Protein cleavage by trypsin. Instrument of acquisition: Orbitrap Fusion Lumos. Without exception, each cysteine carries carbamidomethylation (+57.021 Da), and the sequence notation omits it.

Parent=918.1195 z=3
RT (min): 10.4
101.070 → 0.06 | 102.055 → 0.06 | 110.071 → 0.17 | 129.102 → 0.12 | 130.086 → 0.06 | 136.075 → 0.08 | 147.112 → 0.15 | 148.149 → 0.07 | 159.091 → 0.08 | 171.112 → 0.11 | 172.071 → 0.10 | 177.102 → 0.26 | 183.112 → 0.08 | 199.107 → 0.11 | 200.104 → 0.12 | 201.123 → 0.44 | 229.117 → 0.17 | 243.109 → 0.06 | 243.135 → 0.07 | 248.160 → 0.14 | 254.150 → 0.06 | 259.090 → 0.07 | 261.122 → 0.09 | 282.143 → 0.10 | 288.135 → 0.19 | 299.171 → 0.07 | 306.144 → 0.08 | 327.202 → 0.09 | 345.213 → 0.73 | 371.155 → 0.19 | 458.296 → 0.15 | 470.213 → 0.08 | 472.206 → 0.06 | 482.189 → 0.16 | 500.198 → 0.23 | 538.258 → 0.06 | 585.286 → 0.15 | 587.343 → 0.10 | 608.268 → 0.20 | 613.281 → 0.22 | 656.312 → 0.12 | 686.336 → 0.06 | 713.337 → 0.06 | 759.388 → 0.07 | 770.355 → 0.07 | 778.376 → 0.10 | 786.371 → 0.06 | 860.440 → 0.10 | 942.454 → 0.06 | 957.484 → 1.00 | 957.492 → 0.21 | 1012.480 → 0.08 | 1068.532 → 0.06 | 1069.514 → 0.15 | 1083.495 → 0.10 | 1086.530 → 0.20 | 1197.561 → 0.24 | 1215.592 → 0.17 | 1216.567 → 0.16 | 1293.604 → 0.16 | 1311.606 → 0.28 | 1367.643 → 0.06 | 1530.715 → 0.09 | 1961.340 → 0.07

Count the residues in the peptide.
The peptide is 26 residues long.

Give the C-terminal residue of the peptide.
Lysine (K)

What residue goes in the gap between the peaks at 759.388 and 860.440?
The separation is 101.052, consistent with threonine (T) at residue mass 101.048.

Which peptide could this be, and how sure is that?
EVAQQFTHAGQGGLIEEPTGDELPTK [very high, 99%]

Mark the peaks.
m/z 345.213: y3
m/z 201.123: a2
m/z 1311.606: b13
m/z 1197.561: b11
m/z 500.198: internal PTGDE
m/z 613.281: internal PTGDEL
m/z 957.492: y9
m/z 1086.530: y10
m/z 371.155: internal PTGD
m/z 229.117: b2
m/z 110.071: imm. H
m/z 1293.604: b13-H2O
m/z 147.112: y1
m/z 1069.514: b10
m/z 458.296: y4
m/z 248.160: y2
m/z 200.104: internal AQ
m/z 656.312: b13^2
m/z 129.102: y1-H2O
m/z 171.112: internal VA
m/z 199.107: internal PT
m/z 860.440: y8
m/z 1083.495: b21^2
m/z 587.343: y5
m/z 282.143: b3-H2O
m/z 327.202: y3-H2O
m/z 1012.480: b9
m/z 759.388: y7
m/z 243.135: internal IE
m/z 259.090: internal EE
m/z 299.171: internal VAQ
m/z 102.055: a1
m/z 1068.532: y10-H2O
m/z 130.086: y1-NH3
m/z 243.109: internal GQG
m/z 101.070: imm. Q
m/z 786.371: b7-H2O
m/z 538.258: b5-H2O

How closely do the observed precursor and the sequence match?
m/z calculated: 918.1190. Resulting error: +0.6 ppm.